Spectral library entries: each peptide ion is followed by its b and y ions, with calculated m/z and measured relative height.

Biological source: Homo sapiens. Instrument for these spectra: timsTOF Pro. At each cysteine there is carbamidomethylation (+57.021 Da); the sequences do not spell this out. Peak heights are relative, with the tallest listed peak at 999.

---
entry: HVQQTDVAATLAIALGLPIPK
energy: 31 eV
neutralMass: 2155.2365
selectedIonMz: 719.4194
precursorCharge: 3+
MZ: [244.166,404.701,440.220,454.302,475.738,526.262,567.386,582.804,618.323,624.408,674.865,709.326,710.383,737.492,808.395,808.529,879.432,921.613,950.469,992.650,1051.517,1105.734,1206.782]
y: [720,802,557,246,546,513,388,797,999,792,519,49,862,366,295,470,388,333,568,382,115,147,355]
label: ["y2","b7²⁺","b8²⁺","y4","b9²⁺","b10²⁺","y5","b11²⁺","b12²⁺","y6","b13²⁺","b6","b14²⁺","y7","b7","y8","b8","y9","b9","y10","b10","y11","y12"]

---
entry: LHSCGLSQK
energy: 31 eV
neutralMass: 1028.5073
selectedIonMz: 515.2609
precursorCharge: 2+
MZ: [338.182,475.287,532.309,555.234,692.340,779.372]
y: [619,999,389,946,451,548]
label: ["b3","y4","y5","b5","y6","y7"]

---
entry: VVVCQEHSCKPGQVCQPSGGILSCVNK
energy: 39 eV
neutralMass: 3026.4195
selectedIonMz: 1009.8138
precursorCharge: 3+
MZ: [458.243,607.287,715.344,720.371,755.350,804.885,852.403,900.940,964.988,1040.972,1045.003,1088.519,1097.993,1099.466,1131.583,1221.570]
y: [626,388,399,223,543,999,217,662,766,424,481,202,528,176,456,399]
label: ["b4","y5","b6","y6","b13²⁺","b14²⁺","b7","y17²⁺","y18²⁺","b18²⁺","y19²⁺","y20²⁺","b20²⁺","b9","y11","y22²⁺"]

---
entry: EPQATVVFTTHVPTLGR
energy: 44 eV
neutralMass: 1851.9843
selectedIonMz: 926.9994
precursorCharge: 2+
MZ: [426.198,527.246,543.325,626.314,642.393,725.383,779.452,880.500,981.548,1074.547,1128.616,1211.605,1227.684,1326.753,1427.801]
y: [103,999,551,818,594,327,568,947,172,362,456,388,482,431,706]
label: ["b4","b5","y5","b6","y6","b7","y7","y8","y9","b10","y10","b11","y11","y12","y13"]

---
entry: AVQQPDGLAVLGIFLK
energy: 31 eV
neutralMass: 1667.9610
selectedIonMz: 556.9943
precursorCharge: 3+
MZ: [299.171,407.265,427.230,520.349,524.283,577.371,621.876,639.310,690.455,696.331,789.523,809.415,860.560,880.452,973.644,979.521,1030.666,1145.693,1149.626,1242.746]
y: [180,170,178,278,137,999,202,137,688,182,355,357,241,243,104,196,161,121,94,90]
label: ["b3","y3","b4","y4","b5","y5","y12²⁺","b6","y6","b7","y7","b8","y8","b9","y9","b10","y10","y11","b12","y12"]

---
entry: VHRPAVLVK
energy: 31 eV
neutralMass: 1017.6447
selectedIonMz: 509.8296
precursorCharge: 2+
MZ: [393.236,561.326,626.424,660.394,773.478,782.525,872.547,919.584]
y: [528,572,362,999,572,847,376,181]
label: ["b3","b5","y6","b6","b7","y7","b8","y8"]

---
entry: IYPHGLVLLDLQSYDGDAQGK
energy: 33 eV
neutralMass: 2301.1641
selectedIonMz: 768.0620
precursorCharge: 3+
MZ: [403.230,427.188,447.266,470.704,503.808,511.266,534.733,561.321,568.288,575.278,591.275,617.863,681.372,690.305,705.331,725.409,780.440,853.369,893.524,940.401,1006.608,1013.516,1068.459,1121.635,1181.543,1234.719,1296.570]
y: [611,333,805,736,728,548,736,888,395,590,139,736,583,999,680,458,472,700,298,916,368,749,569,416,284,187,652]
label: ["y4","y8²⁺","b8²⁺","y9²⁺","b9²⁺","b4","y10²⁺","b10²⁺","b5","y6","y11²⁺","b11²⁺","b6","y7","y13²⁺","b13²⁺","b7","y8","b8","y9","b9","y19²⁺","y10","b10","y11","b11","y12"]

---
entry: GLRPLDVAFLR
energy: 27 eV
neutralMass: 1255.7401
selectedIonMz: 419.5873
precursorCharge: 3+
MZ: [288.203,327.214,417.248,424.267,435.271,506.309,537.351,543.825,600.367,605.377,652.378,720.404,751.446,822.483,930.541]
y: [396,497,365,169,623,738,235,210,565,293,999,241,310,485,92]
label: ["y2","b3","y7²⁺","b4","y3","y4","b5","y9²⁺","y10²⁺","y5","b6","y6","b7","b8","y8"]

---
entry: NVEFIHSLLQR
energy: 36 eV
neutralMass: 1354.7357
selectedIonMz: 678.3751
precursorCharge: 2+
MZ: [343.161,416.262,490.230,529.346,616.378,740.373,753.437,827.405,866.521,1013.589,1142.632,1181.631]
y: [205,230,341,216,320,195,999,113,421,201,96,128]
label: ["b3","y3","b4","y4","y5","b6","y6","b7","y7","y8","y9","b10"]